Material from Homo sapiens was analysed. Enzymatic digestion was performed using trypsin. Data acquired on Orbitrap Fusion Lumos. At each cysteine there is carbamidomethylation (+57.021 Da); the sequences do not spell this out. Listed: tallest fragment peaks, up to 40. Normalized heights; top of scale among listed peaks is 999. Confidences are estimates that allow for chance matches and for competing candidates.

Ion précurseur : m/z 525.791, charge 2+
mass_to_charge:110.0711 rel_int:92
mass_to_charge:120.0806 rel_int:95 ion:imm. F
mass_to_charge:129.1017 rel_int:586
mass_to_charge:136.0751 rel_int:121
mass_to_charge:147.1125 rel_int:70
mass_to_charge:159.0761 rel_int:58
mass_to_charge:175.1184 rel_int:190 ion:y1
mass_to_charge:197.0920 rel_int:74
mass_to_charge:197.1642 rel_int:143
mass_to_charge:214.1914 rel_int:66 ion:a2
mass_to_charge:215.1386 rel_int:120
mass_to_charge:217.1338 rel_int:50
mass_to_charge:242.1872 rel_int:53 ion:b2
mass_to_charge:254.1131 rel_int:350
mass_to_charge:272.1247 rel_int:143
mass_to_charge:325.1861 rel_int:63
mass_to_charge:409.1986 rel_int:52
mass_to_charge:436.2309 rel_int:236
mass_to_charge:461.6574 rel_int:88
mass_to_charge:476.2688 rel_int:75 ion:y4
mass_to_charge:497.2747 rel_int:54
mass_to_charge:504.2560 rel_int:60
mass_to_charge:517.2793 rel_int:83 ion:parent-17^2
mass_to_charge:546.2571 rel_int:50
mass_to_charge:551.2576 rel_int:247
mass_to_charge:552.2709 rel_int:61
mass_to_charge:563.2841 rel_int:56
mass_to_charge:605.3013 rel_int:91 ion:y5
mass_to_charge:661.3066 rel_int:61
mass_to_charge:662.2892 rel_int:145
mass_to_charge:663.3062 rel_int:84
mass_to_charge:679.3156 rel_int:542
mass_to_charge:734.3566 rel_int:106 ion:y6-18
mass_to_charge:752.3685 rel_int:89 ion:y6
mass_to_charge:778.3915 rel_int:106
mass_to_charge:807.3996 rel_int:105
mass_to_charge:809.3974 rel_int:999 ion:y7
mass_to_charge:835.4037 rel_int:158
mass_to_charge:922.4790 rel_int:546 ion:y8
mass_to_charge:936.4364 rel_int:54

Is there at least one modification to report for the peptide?
No, there is none to report.

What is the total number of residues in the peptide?
It has 9 residues.

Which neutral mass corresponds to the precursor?
1049.567 Da, where the mass equals 2 times (m/z − 1.00728).

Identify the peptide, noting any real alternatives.
KIGFEAVMR
Estimated probability: 0.98

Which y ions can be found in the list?
y1, y4, y5, y6, y7 and y8.

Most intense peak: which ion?
m/z 809.3974 is y7: the last 7 residues (GFEAVMR), charge 1+.

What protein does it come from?
Protein transport protein Sec24A (SEC24A, O95486), residues 742 to 750 (other genes whose proteins hold it: 1).

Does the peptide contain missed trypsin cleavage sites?
It contains 1, located after K1.